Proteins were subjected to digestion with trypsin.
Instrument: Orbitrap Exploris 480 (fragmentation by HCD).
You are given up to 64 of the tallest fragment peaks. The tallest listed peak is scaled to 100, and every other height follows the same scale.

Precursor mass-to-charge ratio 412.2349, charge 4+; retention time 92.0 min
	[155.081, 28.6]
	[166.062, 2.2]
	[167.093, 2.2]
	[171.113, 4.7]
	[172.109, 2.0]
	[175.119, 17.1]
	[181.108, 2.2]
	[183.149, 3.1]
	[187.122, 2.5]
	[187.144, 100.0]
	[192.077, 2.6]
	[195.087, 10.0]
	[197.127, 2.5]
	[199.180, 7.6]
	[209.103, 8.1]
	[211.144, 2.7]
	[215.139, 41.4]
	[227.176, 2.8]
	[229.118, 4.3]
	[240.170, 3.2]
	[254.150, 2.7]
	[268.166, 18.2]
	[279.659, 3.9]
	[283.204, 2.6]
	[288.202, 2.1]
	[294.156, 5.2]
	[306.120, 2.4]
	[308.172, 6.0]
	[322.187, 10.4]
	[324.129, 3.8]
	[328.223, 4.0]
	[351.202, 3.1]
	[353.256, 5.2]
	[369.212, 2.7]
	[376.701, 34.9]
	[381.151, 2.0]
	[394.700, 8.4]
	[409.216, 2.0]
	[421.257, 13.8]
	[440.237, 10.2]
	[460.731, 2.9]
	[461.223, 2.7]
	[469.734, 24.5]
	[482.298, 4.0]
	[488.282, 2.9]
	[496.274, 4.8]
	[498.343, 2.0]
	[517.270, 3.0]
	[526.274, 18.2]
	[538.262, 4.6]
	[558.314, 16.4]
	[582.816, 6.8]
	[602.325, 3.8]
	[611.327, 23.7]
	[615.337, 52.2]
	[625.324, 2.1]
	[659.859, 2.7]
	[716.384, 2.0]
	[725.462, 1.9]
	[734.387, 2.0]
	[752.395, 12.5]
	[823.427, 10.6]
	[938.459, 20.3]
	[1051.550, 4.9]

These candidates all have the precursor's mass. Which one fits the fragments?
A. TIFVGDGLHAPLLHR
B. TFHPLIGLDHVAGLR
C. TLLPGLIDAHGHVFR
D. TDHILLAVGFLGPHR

Answer: C
b and y ions matched in the spectrum: 4 for A, 2 for B, 21 for C and 1 for D.

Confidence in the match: 0.99
Peak assignments:
  175.12 y1
  322.19 y2
  421.26 y3
  558.31 y4
  279.66 y4++
  615.34 y5
  308.17 y5++
  752.40 y6
  376.70 y6++
  823.43 y7
  938.46 y8
  469.73 y8++
  1051.55 y9
  526.27 y9++
  582.82 y10++
  611.33 y11++
  659.86 y12++
  440.24 y12+++
  215.14 b2
  328.22 b3
  482.30 b5
  460.73 y8-H2O++
  461.22 y8-NH3++
  517.27 y9-H2O++
  602.33 y11-H2O++
  197.13 b2-H2O
  187.14 a2
  155.08 int PG
  167.09 int HG-CO
  171.11 int GL
  181.11 int AH-CO
  183.15 int LP-CO
  195.09 int HG
  199.18 int LL-CO
  209.10 int AH
  211.14 int LP
  227.18 int LL
  229.12 int ID
  268.17 int LPG
  294.16 int GHV
  324.13 int DAH
  381.15 int DAHG
  496.27 int PGLID